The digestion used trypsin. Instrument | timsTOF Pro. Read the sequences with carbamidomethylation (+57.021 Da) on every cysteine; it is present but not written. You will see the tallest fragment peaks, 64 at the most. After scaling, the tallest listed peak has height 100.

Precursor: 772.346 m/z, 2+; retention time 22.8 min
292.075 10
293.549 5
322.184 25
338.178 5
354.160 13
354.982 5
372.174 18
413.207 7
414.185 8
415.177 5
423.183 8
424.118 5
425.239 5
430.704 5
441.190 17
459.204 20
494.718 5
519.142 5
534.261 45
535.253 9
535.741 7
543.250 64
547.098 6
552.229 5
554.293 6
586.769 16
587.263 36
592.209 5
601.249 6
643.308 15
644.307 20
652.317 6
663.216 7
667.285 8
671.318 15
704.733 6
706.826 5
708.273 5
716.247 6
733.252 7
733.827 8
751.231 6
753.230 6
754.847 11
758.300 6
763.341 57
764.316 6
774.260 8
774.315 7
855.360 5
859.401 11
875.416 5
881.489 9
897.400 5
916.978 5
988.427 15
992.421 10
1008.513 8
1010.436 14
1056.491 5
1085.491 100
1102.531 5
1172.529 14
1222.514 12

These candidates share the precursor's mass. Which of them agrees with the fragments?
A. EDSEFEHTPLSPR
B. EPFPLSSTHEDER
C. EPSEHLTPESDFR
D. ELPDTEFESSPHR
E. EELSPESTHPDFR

E, peptide EELSPESTHPDFR.

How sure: confident
Ions assigned:
* 1085.491 = y9+
* 543.250 = y9++
* 763.341 = precursor-H2O++
* 534.261 = y4+
* 322.184 = y2+
* 459.204 = b4+
* 372.174 = b3+
* 441.190 = b4-H2O+
* 586.769 = y10++
* 643.308 = y11++
* 988.427 = y8+
* 671.318 = y5+
* 1172.529 = y10+
* 1010.436 = b9+
* 354.160 = b3-H2O+
* 1222.514 = b11+
* 859.401 = y7+
* 992.421 = b9-H2O+
* 667.285 = b6-H2O+
* 415.177 = int. PEST
* 494.718 = y8++
* 855.360 = b8-H2O+